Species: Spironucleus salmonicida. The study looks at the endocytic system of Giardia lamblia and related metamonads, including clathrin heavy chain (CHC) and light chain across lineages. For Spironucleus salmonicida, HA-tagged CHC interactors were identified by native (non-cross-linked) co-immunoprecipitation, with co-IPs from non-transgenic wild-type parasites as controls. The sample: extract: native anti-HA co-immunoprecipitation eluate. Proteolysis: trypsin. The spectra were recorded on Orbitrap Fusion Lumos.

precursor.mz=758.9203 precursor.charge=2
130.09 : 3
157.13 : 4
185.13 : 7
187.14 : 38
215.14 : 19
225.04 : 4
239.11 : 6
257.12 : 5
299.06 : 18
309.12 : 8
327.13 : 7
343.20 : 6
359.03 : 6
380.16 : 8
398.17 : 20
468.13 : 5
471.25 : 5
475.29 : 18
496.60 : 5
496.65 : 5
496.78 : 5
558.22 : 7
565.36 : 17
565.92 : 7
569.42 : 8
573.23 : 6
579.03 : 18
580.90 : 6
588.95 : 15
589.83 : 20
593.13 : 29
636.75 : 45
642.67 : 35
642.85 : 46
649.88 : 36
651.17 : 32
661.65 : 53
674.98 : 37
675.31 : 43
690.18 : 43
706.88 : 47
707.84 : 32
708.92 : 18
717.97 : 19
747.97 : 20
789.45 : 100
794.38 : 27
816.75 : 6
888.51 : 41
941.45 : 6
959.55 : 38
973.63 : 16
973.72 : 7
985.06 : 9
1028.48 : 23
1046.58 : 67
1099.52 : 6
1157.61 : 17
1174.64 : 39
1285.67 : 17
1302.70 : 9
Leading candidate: TIQQSAVSVQSQLK, probability 99%
Precursor mass error: +0.2 ppm
Share of listed intensity explained: 36%
Cleavages seen: 7 of 13
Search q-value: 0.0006
Stretches of unproven order: T1-I2, S8-Q10, S11-K14
Fragment ions: 475.29 (y4), 789.45 (y7), 888.51 (y8), 959.55 (y9), 1046.58 (y10), 1174.64 (y11), 1302.70 (y12), 215.14 (b2), 343.20 (b3), 471.25 (b4), 130.09 (y1-NH3), 1157.61 (y11-NH3), 1285.67 (y12-NH3), 642.85 (y12-H2O^2), 187.14 (a2)